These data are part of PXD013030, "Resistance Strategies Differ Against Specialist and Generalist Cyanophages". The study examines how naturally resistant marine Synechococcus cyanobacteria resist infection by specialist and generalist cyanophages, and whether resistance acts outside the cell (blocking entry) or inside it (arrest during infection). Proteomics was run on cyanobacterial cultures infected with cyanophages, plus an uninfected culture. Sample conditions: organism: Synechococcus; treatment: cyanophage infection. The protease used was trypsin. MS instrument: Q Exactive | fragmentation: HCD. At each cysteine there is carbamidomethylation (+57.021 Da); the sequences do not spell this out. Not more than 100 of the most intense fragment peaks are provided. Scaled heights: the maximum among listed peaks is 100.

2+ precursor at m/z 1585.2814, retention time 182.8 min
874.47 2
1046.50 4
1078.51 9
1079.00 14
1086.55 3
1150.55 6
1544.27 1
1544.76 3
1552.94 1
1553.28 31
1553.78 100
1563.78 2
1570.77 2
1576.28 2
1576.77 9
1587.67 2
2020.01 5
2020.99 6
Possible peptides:
1. SVITTVVGAADSASRFPSASDM(+15.99)ESVQGSIQR (prob. 0.60)
2. something else (prob. 0.40)
Fragment assignments: 874.47 (y8); 1150.55 (y10); 1078.51 (y20^2); 2020.01 (b21); 1086.55 (y10-CH4SO); 1046.50 (y20-CH4SO^2); 1553.28 (precursor-CH4SO^2); 1576.28 (precursor-H2O^2); 1576.77 (precursor-NH3^2); 1079.00 (y20^2+i); 1553.78 (precursor-CH4SO^2+i)